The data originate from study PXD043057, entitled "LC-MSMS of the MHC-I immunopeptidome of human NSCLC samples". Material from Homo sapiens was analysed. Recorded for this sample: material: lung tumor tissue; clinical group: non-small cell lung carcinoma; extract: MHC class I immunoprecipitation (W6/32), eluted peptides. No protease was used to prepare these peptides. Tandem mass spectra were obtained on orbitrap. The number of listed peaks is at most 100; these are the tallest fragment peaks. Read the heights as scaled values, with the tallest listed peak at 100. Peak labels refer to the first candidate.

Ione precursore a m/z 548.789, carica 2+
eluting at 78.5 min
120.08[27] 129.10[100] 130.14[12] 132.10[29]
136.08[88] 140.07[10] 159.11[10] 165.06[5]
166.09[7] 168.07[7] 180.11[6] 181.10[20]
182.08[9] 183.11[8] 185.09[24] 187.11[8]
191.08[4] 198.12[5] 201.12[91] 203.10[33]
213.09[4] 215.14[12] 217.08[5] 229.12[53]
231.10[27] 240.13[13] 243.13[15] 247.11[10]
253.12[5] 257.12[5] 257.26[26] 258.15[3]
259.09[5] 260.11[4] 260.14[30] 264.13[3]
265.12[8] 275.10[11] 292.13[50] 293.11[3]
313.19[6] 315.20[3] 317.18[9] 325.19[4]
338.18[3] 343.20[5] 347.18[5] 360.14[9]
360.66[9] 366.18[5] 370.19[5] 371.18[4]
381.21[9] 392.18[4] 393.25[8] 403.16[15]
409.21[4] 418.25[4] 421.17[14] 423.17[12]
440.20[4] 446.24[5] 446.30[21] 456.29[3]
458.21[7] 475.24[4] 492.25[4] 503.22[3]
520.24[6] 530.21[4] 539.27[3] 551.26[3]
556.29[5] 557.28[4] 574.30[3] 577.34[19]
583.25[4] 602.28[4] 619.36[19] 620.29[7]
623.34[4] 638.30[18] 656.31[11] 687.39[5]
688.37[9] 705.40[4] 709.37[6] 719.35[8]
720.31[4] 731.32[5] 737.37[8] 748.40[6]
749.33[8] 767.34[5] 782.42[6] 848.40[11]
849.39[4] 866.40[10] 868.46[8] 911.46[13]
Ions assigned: 132.10 y(1), 446.30 y(4), 577.34 y(5), 705.40 y(6), 868.46 y(7), 229.12 b(2), 392.18 b(3), 520.24 b(4), 866.40 b(7), 215.14 y(4)-NH3++, 687.39 y(6)-H2O, 688.37 y(6)-NH3, 848.40 b(7)-H2O, 849.39 b(7)-NH3, 201.12 a(2), 492.25 a(4), 315.20 internal KSV, 347.18 internal MKS, 403.16 internal EYQ-H2O, 421.17 internal EYQ, 423.17 internal YQM, 446.24 internal MKSV, 475.24 internal QMKS, 551.26 internal YQMK, 136.08 Y immonium
Peptide call: VEYQMKSVL, probability 0.99
PTMs: none
Explained intensity: 36%
Cleavages seen: 6 of 8
Source protein: Protein SON (SON, P18583)
Taxon: Homo sapiens
Order not fixed by the main ion series: V1-E2, K6-S7